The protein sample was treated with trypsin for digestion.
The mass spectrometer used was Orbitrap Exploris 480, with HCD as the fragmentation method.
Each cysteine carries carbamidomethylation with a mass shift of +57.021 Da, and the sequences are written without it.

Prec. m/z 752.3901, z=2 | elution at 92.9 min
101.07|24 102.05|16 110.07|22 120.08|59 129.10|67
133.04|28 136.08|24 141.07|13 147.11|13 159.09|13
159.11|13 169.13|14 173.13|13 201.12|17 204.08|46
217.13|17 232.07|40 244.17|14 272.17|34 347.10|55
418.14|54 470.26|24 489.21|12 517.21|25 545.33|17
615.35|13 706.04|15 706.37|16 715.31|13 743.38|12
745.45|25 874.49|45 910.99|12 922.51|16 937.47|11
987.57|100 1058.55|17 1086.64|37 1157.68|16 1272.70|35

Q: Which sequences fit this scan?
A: CADAVIESLGLDIK
Confidence: very high, 99%
Other possibilities: none close

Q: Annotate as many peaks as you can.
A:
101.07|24[?] 102.05|16[imm. E] 110.07|22[?] 120.08|59[?] 129.10|67[y1-H2O]
133.04|28[a1] 136.08|24[?] 141.07|13[?] 147.11|13[y1] 159.09|13[?]
159.11|13[?] 169.13|14[?] 173.13|13[internal-SL-CO] 201.12|17[internal-SL] 204.08|46[a2]
217.13|17[?] 232.07|40[b2] 244.17|14[?] 272.17|34[?] 347.10|55[b3]
418.14|54[b4] 470.26|24[?] 489.21|12[a5] 517.21|25[b5] 545.33|17[y5]
615.35|13[?] 706.04|15[?] 706.37|16[?] 715.31|13[?] 743.38|12[precursor-H2O++]
745.45|25[y7] 874.49|45[y8] 910.99|12[?] 922.51|16[?] 937.47|11[?]
987.57|100[y9] 1058.55|17[?] 1086.64|37[y10] 1157.68|16[y11] 1272.70|35[y12]

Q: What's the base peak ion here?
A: m/z 987.57, ion y9, the last 9 residues (IESLGLDIK), charge 1+.

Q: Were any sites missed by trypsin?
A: The peptide contains none.